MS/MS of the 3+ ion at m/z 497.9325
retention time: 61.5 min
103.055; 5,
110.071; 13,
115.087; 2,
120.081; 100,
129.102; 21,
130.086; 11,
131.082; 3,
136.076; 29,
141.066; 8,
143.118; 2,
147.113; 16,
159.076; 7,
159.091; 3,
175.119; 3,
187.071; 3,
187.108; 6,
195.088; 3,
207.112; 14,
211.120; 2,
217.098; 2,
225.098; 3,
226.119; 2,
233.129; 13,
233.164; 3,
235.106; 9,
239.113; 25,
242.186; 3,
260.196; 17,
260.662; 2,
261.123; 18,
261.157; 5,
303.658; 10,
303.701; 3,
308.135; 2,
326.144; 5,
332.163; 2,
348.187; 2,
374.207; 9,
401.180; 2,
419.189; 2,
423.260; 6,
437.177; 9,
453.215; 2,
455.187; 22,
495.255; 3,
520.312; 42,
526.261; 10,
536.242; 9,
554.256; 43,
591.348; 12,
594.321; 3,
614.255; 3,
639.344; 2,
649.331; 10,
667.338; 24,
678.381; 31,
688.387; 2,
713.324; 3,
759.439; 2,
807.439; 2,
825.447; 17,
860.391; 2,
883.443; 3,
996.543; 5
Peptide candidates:
- THSEVLFSAPYLK - 0.99
PTMs: none | Chemical formula: C70H106N16O20 | Calculated mass: 1490.7769 Da | Share of listed intensity explained: 89% | Backbone bonds with an ion: 11 of 12 | Protein match: SAM-dependent methyltransferase TehB (tehB, A0AAX1K4Z2) | Taxon: Streptococcus mutans | Order taken from the database: T1-H2
Annotation: 110.071 is imm. H, 120.081 is imm. F, 129.102 is y1-H2O, 130.086 is y1-NH3, 131.082 is internal SA-CO, 136.076 is imm. Y, 141.066 is internal SA-H2O, 147.113 is y1, 159.076 is internal SA, 207.112 is internal FS-CO, 211.120 is a2, 217.098 is internal FS-H2O, 225.098 is internal HS, 233.129 is internal PY-CO, 233.164 is internal LF-CO, 235.106 is internal FS, 239.113 is b2, 242.186 is y2-H2O, 260.196 is y2, 260.662 is y4(2+), 261.123 is internal PY, 261.157 is internal LF, 308.135 is b3-H2O, 326.144 is b3, 374.207 is internal PYL, 419.189 is internal SAPY, 423.260 is y3, 437.177 is b4-H2O, 455.187 is b4, 520.312 is y4, 526.261 is b10-H2O(2+), 536.242 is b5-H2O, 554.256 is b5, 591.348 is y5, 639.344 is a6, 649.331 is b6-H2O, 667.338 is b6, 678.381 is y6, 807.439 is y7-H2O, 825.447 is y7

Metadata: The analysed material came from Streptococcus mutans serotype C. Experimental condition: material: cytoplasmic membrane; medium: Terleckyj defined medium; genotype: wild type. Protease: trypsin. Instrument of acquisition: Q Exactive HF.